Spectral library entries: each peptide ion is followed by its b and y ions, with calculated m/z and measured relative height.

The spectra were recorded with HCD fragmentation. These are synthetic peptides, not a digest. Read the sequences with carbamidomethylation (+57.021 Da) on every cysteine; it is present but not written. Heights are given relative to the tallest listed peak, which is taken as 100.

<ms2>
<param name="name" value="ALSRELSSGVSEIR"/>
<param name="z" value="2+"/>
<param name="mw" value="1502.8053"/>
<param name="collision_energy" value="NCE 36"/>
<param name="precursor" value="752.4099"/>
<mzs>288.203 1216.617 175.119 834.432 947.516 1076.558 747.400 1000.542 660.367 185.128 901.474 428.262 1087.574 1329.701 504.278 557.304 451.241 670.388 757.420 544.291 844.452 500.775 608.812 616.833 272.160 716.891 603.346</mzs>
<intensities>100 67 56 40 29 29 19 18 17 16 14 13 10 8 7 7 6 6 6 5 5 4 4 4 3 2 1</intensities>
<label>"y2" "b12" "y1" "y8" "y9" "y10" "y7" "b10" "y6" "b2" "b9" "b4" "b11" "b13" "y4" "b5" "b9^2" "b6" "b7" "b11^2" "b8" "b10^2" "b12^2" "y11^2" "b3" "y13^2" "y5"</label>
</ms2>

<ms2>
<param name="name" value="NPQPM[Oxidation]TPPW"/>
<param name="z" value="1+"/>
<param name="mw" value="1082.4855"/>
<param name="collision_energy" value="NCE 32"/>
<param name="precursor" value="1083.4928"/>
<mzs>399.203 744.339 302.150 340.162 500.250 685.297 969.450 584.250</mzs>
<intensities>100 25 15 15 12 11 4 3</intensities>
<label>"y3" "y6" "y2" "b3" "y4" "b6" "y8" "b5"</label>
</ms2>

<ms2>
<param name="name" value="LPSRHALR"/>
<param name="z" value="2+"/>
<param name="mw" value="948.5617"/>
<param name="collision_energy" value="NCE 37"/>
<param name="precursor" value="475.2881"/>
<mzs>175.119 496.299 418.746 662.373 775.457 359.240 454.277 331.690 211.144 288.203 296.172 370.220 248.653 326.704</mzs>
<intensities>100 51 39 30 27 17 15 11 6 6 5 5 4 4</intensities>
<label>"y1" "y4" "y7^2" "b6" "b7" "y3" "b4" "b6^2" "b2" "y2" "b5^2" "y6^2" "y4^2" "y5^2"</label>
</ms2>

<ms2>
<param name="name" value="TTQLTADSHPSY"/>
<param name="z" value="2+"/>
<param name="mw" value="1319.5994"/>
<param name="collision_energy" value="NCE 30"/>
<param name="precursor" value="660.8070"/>
<mzs>877.369 990.453 366.166 776.321 331.161 203.103 705.284 590.257 1118.511 444.245 503.225 559.759 545.293 182.081 439.188</mzs>
<intensities>100 55 46 43 33 29 26 24 16 14 7 5 4 3 3</intensities>
<label>"y8" "y9" "y3" "y7" "b3" "b2" "y6" "y5" "y10" "b4" "y4" "y10^2" "b5" "y1" "y8^2"</label>
</ms2>

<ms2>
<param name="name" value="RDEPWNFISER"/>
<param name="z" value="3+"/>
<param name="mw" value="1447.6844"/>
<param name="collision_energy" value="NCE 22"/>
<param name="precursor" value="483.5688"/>
<mzs>391.194 504.278 651.346 798.353 684.310 765.389 498.231 342.659 401.178 473.214 945.421 399.680 326.177 252.642 383.198 175.119 304.162 249.619 272.135 529.756</mzs>
<intensities>100 77 51 47 34 30 29 28 28 25 17 16 8 6 5 4 3 2 2 1</intensities>
<label>"y3" "y4" "y5" "b6" "b5" "y6" "b4" "b5^2" "b3" "b7^2" "b7" "b6^2" "y5^2" "y4^2" "y6^2" "y1" "y2" "b4^2" "b2" "b8^2"</label>
</ms2>

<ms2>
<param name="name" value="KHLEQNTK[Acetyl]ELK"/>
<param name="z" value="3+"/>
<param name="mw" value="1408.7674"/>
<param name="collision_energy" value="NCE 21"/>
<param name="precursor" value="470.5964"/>
<mzs>559.345 575.796 660.393 260.197 774.436 426.222 147.113 375.698 632.338 379.245 318.677 389.239 330.700 641.344 451.751 516.272 572.814 266.161 508.288 511.275 636.346 387.721 750.389 254.648 902.494 851.437 280.176 1150.585</mzs>
<intensities>100 77 71 58 55 37 35 34 31 29 24 24 23 23 22 21 20 19 18 17 16 13 10 8 8 7 2 1</intensities>
<label>"y4" "b9^2" "y5" "y2" "y6" "b7^2" "y1" "b6^2" "b10^2" "b3" "b5^2" "y3" "y5^2" "y10^2" "y7^2" "y8^2" "y9^2" "b2" "b4" "b8^2" "b5" "y6^2" "b6" "b4^2" "y7" "b7" "y4^2" "b9"</label>
</ms2>

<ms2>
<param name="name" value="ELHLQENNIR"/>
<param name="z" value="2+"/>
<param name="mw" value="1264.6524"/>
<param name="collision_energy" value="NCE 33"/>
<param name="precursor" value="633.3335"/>
<mzs>512.270 773.390 886.474 380.193 645.331 516.289 1023.533 175.119 568.812 493.277 288.203 402.246 621.336 243.134 750.378 978.464 443.741</mzs>
<intensities>100 87 87 61 29 16 14 13 10 8 4 4 3 2 2 2 1</intensities>
<label>"y8^2" "y6" "y7" "b3" "y5" "y4" "y8" "y1" "y9^2" "b4" "y2" "y3" "b5" "b2" "b6" "b8" "y7^2"</label>
</ms2>

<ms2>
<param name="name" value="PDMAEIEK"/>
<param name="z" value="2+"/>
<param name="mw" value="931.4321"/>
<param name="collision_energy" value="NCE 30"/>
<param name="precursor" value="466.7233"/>
<mzs>835.387 720.360 213.087 147.113 589.319 544.207 389.239 276.155 344.127 518.282 657.291 415.165 786.334</mzs>
<intensities>100 58 52 30 27 23 22 17 11 9 8 7 2</intensities>
<label>"y7" "y6" "b2" "y1" "y5" "b5" "y3" "y2" "b3" "y4" "b6" "b4" "b7"</label>
</ms2>

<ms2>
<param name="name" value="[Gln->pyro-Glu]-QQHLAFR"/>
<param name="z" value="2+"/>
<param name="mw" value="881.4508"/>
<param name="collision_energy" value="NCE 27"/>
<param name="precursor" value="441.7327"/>
<mzs>322.187 393.224 377.157 506.309 490.241 175.119 643.367 561.278 240.098 708.346</mzs>
<intensities>100 99 71 58 25 14 13 11 7 2</intensities>
<label>"y2" "y3" "b3" "y4" "b4" "y1" "y5" "b5" "b2" "b6"</label>
</ms2>

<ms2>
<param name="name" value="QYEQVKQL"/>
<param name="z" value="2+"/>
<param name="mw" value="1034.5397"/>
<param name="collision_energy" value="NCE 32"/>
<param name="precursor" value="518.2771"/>
<mzs>388.255 260.160 132.102 744.425 421.172 487.324 776.394 452.730 648.299</mzs>
<intensities>100 67 43 41 39 39 27 24 18</intensities>
<label>"y3" "y2" "y1" "y6" "b3" "y4" "b6" "b7^2" "b5"</label>
</ms2>